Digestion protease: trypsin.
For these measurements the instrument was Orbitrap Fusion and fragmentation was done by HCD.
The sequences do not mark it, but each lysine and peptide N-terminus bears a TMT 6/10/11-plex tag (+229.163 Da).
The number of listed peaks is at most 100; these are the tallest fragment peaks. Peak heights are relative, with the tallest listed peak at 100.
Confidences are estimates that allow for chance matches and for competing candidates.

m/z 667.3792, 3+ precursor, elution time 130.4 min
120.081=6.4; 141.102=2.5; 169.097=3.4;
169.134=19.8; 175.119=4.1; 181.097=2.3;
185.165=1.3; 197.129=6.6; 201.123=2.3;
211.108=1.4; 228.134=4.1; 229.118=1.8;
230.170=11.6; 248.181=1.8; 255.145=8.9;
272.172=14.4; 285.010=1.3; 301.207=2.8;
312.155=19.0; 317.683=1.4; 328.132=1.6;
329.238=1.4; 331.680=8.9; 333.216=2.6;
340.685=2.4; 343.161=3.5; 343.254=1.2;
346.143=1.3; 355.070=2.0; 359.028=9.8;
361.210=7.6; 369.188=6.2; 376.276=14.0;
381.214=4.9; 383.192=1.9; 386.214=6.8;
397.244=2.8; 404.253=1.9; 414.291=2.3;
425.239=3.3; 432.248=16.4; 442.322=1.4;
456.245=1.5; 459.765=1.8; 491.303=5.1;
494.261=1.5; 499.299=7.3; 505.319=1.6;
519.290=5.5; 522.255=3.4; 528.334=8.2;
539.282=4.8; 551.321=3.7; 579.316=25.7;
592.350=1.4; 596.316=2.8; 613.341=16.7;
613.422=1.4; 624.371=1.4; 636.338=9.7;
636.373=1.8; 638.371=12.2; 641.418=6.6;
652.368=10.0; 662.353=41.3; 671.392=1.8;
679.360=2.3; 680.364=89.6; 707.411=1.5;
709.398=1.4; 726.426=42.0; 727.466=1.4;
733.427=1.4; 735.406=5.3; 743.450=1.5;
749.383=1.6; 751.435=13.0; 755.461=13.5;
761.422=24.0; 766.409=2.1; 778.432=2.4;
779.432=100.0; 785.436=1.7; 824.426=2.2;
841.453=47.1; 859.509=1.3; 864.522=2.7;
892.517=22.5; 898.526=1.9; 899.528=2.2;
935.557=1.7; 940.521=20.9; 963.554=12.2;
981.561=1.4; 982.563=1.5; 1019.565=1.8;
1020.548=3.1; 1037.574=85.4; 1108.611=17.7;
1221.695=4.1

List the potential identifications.
MAFTVIAPVDLNLNPR
Assignment confidence: very strong, 99%

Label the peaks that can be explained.
- 779.432: b5
- 680.364: b4
- 1037.574: y9
- 841.453: y7
- 726.426: y6
- 662.353: b4-H2O
- 579.316: b3
- 761.422: b5-H2O
- 892.517: b6
- 940.521: y8
- 169.134: internal PV-CO
- 312.155: internal PVD
- 1108.611: y10
- 613.341: y5
- 432.248: b2
- 272.172: y2
- 751.435: a5
- 963.554: b7
- 230.170: cleaved tag
- 652.368: y12-NH3++
- 255.145: y2-NH3
- 361.210: b1
- 499.299: y4
- 386.214: y3
- 197.129: internal PV
- 120.081: imm(F)
- 369.188: y3-NH3
- 519.290: y9++
- 539.282: internal PVDLN
- 228.134: internal LN
- 175.119: y1
- 1221.695: y11
- 551.321: a3
- 343.161: internal DLN
- 169.097: internal AP
- 425.239: internal PVDL
- 1020.548: y9-NH3
- 596.316: y5-NH3
- 864.522: a6
- 333.216: a1
- 141.102: internal AP-CO
- 201.123: internal TV
- 824.426: y7-NH3
- 383.192: internal APVD
- 404.253: a2
- 229.118: internal DL
- 1019.565: y9-H2O
- 935.557: a7
- 456.245: internal DLNL
- 709.398: y6-NH3

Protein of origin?
LD44267p (Dmel\CG1105, Q9VI53), residues 144 to 159.

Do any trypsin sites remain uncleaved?
No missed sites.

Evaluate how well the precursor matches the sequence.
Referenced to the computed m/z of 667.3782, the error is +1.5 ppm.

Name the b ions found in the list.
b1, b2, b3, b4, b5, b6 and b7.